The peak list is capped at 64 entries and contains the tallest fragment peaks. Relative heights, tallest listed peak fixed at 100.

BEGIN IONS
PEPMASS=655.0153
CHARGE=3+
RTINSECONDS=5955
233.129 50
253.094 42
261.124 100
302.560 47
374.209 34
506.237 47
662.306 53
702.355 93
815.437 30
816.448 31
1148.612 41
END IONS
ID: HDPGVPVIPYLLGAGTDNK [high]
PTMs: none
Theoretical neutral mass: 1962.0211 Da
Precursor error: +1.5 ppm
Backbone bonds with an ion: 5 of 18
Identified fragments:
233.129	int(PY-CO)
253.094	b2
261.124	int(PY)
374.209	int(IPY)
506.237	b5
662.306	y7
702.355	b7
815.437	b8
1148.612	y11

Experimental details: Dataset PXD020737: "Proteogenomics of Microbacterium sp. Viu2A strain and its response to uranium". In terms of species, the sample is from Microbacterium sp. The sample was digested using trypsin. The instrument used was Q Exactive HF.